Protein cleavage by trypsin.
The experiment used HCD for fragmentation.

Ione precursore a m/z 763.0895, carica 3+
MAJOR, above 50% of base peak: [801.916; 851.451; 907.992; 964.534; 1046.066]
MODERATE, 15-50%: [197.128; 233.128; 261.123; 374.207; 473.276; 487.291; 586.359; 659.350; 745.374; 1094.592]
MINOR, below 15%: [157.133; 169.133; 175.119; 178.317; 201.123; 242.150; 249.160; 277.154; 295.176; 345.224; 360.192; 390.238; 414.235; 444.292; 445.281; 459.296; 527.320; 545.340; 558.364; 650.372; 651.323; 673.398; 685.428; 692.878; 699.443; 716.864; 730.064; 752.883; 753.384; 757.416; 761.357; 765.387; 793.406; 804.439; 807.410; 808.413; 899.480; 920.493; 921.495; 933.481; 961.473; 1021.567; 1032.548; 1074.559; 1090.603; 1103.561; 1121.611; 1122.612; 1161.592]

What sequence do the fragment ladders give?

The precursor has m/z 763.0895 and charge 3+, which gives a neutral mass of 2286.247 Da.

y ions read from the C-terminal end; the starting point is water plus a proton (19.018):
y1 175.119: +156.101 = R
y3 345.224: +170.105 = a gap that could be A + V, or G + L/I
y4 444.292: +99.068 = V
y5 545.340: +101.048 = T
y6 673.398: +128.058 = Q
y7 804.439: +131.041 = M
y8 933.481: +129.042 = E
y9 1032.548: +99.067 = V
y10 1161.592: +129.044 = E
Intact peptide (MH+) less the final y ion: 1125.66 = unidentified residues

b ladder, starting at 1.007 for a proton, read from the N-terminus:
b2 197.128: +196.121 = a gap that could be P + V
b3 360.192: +163.064 = Y
b4 473.276: +113.084 = L/I
b5 586.359: +113.083 = L/I
b6 685.428: +99.069 = V

Between the cleavages of b 685.428 and y 1161.592, by the precursor mass: 441.24 = unidentified residues

Putting the steps together: [196.121]YLLV[441.24]EVEMQTV[170.105]R. This is not a full sequence. Each L may be isoleucine.

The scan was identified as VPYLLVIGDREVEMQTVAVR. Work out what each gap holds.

- VP: calculated 196.121, observed 196.121
- IGDR: calculated 441.234, observed 441.24
- AV: calculated 170.106, observed 170.105
Whole peptide: calculated 2286.241 Da, measured 2286.247.

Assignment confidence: confident
Ion assignments:
907.992	y16++
851.451	y15++
964.534	y17++
1046.066	y18++
801.916	y14++
745.374	y13++
374.207	int PYL
261.123	int PY
1094.592	y19++
233.128	int PY-CO
586.359	b5
487.291	int PYLL
197.128	b2
659.350	y11++
473.276	b4
169.133	a2
360.192	b3
730.064	y19+++
175.119	y1
804.439	y7
445.281	a4
558.364	a5
933.481	y8
545.340	y5
673.398	y6
277.154	int YL
716.864	y12++
685.428	b6
249.160	int YL-CO
1161.592	y10
793.406	y14-NH3++
345.224	y3
899.480	y16-NH3++
699.443	int PYLLVI
1032.548	y9
390.238	int YLL
201.123	int TV
444.292	y4
757.416	parent-NH3+++